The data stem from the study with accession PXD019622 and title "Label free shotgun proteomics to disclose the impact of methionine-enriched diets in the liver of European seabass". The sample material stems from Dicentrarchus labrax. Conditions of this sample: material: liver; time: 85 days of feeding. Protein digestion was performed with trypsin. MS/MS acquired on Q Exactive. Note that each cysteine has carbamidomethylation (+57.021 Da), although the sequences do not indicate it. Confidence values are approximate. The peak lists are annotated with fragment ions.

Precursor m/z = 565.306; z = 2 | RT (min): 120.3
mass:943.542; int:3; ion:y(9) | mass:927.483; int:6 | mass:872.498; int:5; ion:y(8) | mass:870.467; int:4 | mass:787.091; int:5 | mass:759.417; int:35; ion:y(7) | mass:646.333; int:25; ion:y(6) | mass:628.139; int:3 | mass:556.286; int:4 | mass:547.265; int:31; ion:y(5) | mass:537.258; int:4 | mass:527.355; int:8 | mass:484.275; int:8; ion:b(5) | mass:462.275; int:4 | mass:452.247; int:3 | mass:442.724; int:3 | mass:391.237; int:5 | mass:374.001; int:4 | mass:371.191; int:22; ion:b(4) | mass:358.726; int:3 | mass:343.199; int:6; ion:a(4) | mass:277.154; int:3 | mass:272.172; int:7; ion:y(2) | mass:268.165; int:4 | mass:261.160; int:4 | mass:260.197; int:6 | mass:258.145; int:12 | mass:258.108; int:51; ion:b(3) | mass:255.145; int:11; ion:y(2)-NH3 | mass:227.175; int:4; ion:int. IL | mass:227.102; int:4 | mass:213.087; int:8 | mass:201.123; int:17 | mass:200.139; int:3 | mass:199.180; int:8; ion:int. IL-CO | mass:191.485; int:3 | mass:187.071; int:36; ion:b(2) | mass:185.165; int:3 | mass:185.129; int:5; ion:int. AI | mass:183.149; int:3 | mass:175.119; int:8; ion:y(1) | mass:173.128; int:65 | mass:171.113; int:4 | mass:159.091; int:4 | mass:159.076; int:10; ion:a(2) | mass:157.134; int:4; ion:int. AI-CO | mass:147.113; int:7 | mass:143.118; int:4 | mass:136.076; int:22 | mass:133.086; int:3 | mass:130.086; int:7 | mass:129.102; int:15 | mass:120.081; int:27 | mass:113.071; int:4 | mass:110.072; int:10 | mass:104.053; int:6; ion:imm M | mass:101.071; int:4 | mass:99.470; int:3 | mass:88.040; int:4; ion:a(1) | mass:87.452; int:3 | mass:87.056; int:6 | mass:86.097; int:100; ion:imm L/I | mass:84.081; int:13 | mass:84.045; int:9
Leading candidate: DAAILVGSMPR
ID confidence: near certain, 99%
Could also be: -
Chemical formula: C48H84N14O15S; Theoretical neutral mass: 1128.5961 Da; Explained intensity: 54%; Bond coverage: 7 of 10; Measured neutral mass: 1128.597 Da; Specificity: one end was not made by the enzyme; Stretches of unproven order: D1-A2, G7-M9